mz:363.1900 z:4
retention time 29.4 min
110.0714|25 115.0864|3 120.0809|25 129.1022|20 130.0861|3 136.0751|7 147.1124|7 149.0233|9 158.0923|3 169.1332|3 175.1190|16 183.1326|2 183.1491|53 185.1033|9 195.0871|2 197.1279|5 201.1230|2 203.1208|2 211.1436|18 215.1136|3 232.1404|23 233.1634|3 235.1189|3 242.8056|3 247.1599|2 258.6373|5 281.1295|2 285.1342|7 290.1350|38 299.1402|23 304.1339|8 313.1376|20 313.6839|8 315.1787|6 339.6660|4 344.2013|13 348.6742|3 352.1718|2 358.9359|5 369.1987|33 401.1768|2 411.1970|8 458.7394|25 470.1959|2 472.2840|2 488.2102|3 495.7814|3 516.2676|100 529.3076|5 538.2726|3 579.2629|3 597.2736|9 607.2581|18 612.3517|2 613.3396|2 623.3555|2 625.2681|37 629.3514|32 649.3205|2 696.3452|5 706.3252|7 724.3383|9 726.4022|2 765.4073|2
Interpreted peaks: y4 (516.2676), int. PI-28 (183.1491), b5 (625.2681), y3 (369.1987), y5 (629.3514), imm(H) (110.0714), b8-18(2+) (458.7394), imm(F) (120.0809), y2 (232.1404), b5(2+) (313.1376), int. PI (211.1436), b5-18 (607.2581), y1 (175.1190), a5 (597.2736), b6 (724.3383), y3(2+) (185.1033), b5-18(2+) (304.1339), b7(2+) (411.1970), int. FH (285.1342), b6-18 (706.3252), y5(2+) (315.1787), int. VP (197.1279), precursor-17(4+) (358.9359), y4(2+) (258.6373), a6 (696.3452), y2-17 (215.1136), int. VP-28 (169.1332), y1-17 (158.0923), y6(3+) (242.8056), b4 (488.2102), b4-18 (470.1959), int. HG (195.0871), y6 (726.4022), y3-17 (352.1718), b3 (401.1768)
Rank 1: EDRSHVPIFHGR, probability 0.99
Monoisotopic mass: 1448.7273 Da | Intensity explained: 75% | Cleavages seen: 9 of 11 | Source protein: Killer cell immunoglobulin-like receptor 3DL2 (KIR3DL2, P43630) | Taxon: Homo sapiens

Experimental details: Source organism: Homo sapiens. Digestion of the proteins employed trypsin. Method used for fragmentation: HCD.